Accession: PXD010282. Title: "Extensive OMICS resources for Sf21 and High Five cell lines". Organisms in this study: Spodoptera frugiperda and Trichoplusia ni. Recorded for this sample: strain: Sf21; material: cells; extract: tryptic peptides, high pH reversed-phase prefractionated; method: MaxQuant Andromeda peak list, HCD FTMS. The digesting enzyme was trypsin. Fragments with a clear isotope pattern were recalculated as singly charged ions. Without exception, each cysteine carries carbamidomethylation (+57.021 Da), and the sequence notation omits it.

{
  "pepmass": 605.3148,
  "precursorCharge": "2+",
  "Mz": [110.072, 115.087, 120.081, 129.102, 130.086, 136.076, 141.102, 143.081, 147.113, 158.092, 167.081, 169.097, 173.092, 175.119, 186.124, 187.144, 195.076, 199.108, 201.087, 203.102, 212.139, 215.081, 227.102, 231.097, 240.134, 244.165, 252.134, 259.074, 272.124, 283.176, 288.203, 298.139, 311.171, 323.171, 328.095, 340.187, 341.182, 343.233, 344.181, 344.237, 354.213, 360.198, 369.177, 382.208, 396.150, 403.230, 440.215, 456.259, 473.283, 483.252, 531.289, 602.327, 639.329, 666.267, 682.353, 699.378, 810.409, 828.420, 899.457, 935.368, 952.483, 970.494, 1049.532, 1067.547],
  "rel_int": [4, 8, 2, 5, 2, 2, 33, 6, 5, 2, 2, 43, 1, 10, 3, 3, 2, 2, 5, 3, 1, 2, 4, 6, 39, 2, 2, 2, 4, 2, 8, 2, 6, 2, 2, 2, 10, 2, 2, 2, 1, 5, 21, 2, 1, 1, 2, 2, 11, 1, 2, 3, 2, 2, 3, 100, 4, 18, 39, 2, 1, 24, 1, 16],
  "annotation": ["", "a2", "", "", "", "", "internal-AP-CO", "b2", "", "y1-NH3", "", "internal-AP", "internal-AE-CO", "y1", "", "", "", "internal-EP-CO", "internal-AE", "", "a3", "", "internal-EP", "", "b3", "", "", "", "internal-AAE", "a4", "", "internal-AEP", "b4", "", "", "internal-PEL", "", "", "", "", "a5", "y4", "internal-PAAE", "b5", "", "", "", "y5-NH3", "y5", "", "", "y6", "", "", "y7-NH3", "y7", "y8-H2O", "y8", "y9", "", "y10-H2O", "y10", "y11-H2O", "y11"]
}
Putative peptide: AAPAAEPELGGAR
Confidence: confident
Other possibilities: -
Modified residues: none
Calculated mass: 1208.6149 Da
Matched intensity: 83%
Precursor neutral mass: 1208.615 Da
Residues whose order the peaks leave open: G10-A12